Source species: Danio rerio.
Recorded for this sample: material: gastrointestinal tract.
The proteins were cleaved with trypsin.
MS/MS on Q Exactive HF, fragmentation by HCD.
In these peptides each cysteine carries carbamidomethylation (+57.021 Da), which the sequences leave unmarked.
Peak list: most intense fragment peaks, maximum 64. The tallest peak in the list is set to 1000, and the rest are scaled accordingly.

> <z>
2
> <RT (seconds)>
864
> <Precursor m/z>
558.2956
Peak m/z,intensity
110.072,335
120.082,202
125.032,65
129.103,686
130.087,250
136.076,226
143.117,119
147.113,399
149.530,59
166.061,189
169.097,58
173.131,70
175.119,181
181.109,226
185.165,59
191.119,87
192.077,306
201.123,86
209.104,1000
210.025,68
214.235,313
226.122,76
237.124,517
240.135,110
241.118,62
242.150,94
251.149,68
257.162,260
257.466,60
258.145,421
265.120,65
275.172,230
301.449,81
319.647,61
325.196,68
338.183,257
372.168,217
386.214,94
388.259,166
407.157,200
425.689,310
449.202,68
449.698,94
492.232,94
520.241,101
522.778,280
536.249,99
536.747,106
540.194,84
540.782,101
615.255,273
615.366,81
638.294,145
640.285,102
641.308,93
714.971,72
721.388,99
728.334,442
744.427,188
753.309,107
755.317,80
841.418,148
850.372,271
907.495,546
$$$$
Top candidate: AHYENIIQK - 99%
Modified residues: none
Monoisotopic mass: 1114.5771 Da
Mass error: -0.4 ppm
Intensity explained: 55%
Backbone bonds with an ion: 7 of 8
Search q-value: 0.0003
Neutral mass: 1114.577 Da
Order taken from the database: E4-N5
Ions assigned:
ion	m/z
y1	147.113
y2	275.172
y3	388.259
y6	744.427
y7	907.495
y8(2+)	522.778
b2	209.104
b3	372.168
b5	615.255
b6	728.334
b7	841.418
y1-H2O	129.103
y1-NH3	130.087
y2-H2O	257.162
y2-NH3	258.145
a2	181.109
internal IQ	242.150
internal YEN	407.157
internal YENI	520.241
imm H	110.072
imm Y	136.076